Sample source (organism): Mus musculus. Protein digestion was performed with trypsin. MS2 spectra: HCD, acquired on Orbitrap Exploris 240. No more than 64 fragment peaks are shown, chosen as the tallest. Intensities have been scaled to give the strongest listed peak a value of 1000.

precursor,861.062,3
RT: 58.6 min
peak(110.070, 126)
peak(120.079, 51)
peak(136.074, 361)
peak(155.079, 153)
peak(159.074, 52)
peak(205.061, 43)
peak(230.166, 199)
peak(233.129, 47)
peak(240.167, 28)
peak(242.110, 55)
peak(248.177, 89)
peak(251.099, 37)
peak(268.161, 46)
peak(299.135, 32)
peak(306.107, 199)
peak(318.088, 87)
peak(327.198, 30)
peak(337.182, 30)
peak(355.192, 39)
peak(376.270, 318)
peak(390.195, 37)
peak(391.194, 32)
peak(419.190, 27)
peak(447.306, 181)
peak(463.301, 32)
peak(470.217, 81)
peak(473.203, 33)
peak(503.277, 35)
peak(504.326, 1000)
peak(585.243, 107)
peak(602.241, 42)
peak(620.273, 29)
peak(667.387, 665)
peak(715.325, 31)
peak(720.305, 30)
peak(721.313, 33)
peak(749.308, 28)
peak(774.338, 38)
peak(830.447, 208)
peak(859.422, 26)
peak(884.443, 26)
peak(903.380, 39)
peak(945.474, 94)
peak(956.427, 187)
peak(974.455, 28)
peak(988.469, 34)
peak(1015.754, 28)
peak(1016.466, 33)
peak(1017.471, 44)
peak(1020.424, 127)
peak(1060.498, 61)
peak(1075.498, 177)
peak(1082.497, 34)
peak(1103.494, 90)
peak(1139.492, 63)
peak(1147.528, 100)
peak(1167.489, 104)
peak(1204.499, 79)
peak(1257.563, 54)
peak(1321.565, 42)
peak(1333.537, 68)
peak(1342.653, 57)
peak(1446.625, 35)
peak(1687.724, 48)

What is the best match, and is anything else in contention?
TGM(ox)IESNRDFPGLSDDYYGAK(tmt)
Chance of being right: 99%

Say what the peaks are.
376.270: y1+ +K(tmt); 447.306: y2+ +A; 504.326: y3+ +G; 667.387: y4+ +Y; 830.447: y5+ +Y; 945.474: y6+ +D; 1060.498: y7+ +D; 1147.528: y8+ +S; 1017.471: y16++; 159.074: b2+ +TG; 306.107: b3+ +M(ox); 419.190: b4+ +I; 749.308: b7+ +ESN; 1020.424: b9+ +RD; 1167.489: b10+ +F; 1321.565: b12+ +PG; 242.110: b3-CH4SO+; 355.192: b4-CH4SO+; 956.427: b9-CH4SO+; 1103.494: b10-CH4SO+; 1257.563: b12-CH4SO+; 1687.724: b16-CH4SO+; 391.194: a4+; 1139.492: a10+; 155.079: internal PG; 205.061: internal GM(ox); 268.161: internal PGL; 318.088: internal SDD; 470.217: internal PGLSD; 473.203: internal SNRD; 585.243: internal PGLSDD; 120.079: Imm-F; 136.074: Imm-Y; 230.166: intact tag

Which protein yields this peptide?
Disks large homolog 3 (Dlg3, P70175), residues 602 to 622.